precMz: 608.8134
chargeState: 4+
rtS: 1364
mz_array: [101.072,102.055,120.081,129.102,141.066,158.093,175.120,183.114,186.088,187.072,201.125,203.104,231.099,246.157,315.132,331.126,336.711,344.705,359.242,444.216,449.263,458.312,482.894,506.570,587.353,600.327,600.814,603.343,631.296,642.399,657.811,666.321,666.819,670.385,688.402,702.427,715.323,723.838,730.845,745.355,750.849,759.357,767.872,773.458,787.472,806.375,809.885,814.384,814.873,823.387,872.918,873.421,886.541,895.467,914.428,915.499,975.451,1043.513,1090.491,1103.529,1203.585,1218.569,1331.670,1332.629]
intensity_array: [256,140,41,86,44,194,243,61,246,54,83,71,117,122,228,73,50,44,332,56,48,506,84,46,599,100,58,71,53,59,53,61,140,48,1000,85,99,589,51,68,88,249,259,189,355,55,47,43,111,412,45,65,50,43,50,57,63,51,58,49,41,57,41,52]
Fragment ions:
m/z 101.072: Q immonium
m/z 102.055: E immonium
m/z 120.081: F immonium
m/z 158.093: a2
m/z 175.120: y1
m/z 183.114: int VT-H2O
m/z 186.088: b2
m/z 187.072: int DA
m/z 201.125: int VT
m/z 203.104: int TE-CO
m/z 231.099: int TE
m/z 246.157: y2
m/z 315.132: b3
m/z 344.705: y6(2+)
m/z 359.242: y3
m/z 449.263: y8-H2O(2+)
m/z 458.312: y4
m/z 482.894: b12(3+)
m/z 506.570: b13(3+)
m/z 587.353: y5
m/z 657.811: b11-NH3(2+)
m/z 666.321: b11(2+)
m/z 670.385: y6-H2O
m/z 688.402: y6
m/z 715.323: b12-NH3(2+)
m/z 723.838: b12(2+)
m/z 750.849: b13-NH3(2+)
m/z 759.357: b13(2+)
m/z 787.472: y7
m/z 814.384: b14-H2O(2+)
m/z 814.873: b14-NH3(2+)
m/z 823.387: b14(2+)
m/z 872.918: b15(2+)
m/z 873.421: b15(2+) 13C
Peptide call: NAEIDKRQDFNDAQVTEVLAR
Certainty: very strong
Next best: none
Mods: none
Theoretical neutral mass: 2431.2092 Da
Mass error: +6.3 ppm
Share of listed intensity explained: 76%
Protein match: Aspartyl/glutamyl-tRNA amidotransferase subunit B-related protein (DEACI_1271, A0A8S0Y0U8)
Position in protein: 37-57
Protein's organism: Acididesulfobacillus acetoxydans
Stretches of unproven order: N1-A2, I4-N11

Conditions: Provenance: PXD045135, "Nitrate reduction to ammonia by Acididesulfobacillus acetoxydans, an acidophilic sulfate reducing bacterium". Taxonomy: Acididesulfobacillus acetoxydans. Sample conditions: strain: DSM 29876; material: cells; medium: anoxic basal medium with glycerol and yeast extract; time: mid-exponential phase; treatment: nitrate as electron acceptor (20 mM nitrate). Digest: trypsin. For these measurements the instrument was Orbitrap Exploris 480 and fragmentation was done by HCD.